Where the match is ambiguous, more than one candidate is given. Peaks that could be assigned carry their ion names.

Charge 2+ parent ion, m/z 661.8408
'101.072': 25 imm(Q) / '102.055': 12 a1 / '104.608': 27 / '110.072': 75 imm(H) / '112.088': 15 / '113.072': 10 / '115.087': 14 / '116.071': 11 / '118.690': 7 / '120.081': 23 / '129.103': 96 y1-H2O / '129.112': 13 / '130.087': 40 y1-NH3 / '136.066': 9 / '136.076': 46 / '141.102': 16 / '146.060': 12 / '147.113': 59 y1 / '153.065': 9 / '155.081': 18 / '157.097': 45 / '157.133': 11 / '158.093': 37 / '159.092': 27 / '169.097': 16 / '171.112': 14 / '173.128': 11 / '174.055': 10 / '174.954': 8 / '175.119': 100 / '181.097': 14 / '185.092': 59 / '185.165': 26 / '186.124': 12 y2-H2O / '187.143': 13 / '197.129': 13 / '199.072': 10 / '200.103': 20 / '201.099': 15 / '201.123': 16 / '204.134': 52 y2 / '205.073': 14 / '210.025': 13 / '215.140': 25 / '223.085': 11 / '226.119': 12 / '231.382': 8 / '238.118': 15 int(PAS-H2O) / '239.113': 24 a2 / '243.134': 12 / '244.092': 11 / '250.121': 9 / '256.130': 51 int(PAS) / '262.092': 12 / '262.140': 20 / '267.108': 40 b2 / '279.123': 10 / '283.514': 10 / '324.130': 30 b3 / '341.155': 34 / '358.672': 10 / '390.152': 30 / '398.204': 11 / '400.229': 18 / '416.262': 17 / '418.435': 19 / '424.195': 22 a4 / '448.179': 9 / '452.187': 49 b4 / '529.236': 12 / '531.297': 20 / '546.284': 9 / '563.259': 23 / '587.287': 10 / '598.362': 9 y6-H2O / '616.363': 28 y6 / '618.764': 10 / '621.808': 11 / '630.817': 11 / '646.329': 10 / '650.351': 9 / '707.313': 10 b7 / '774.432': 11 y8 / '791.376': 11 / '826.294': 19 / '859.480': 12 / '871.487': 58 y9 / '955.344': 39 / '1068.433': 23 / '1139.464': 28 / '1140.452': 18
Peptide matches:
#1 [Formyl]-THGQPASPTTLGK [more likely than not, 80%]
Measured neutral mass: 1321.667 Da

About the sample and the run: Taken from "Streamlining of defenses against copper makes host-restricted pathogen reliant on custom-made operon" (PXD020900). The sample under study is from Bordetella bronchiseptica. Recorded for this sample: material: cells; medium: Stainer-Scholte medium. Enzyme: trypsin. Which instrument? Q Exactive.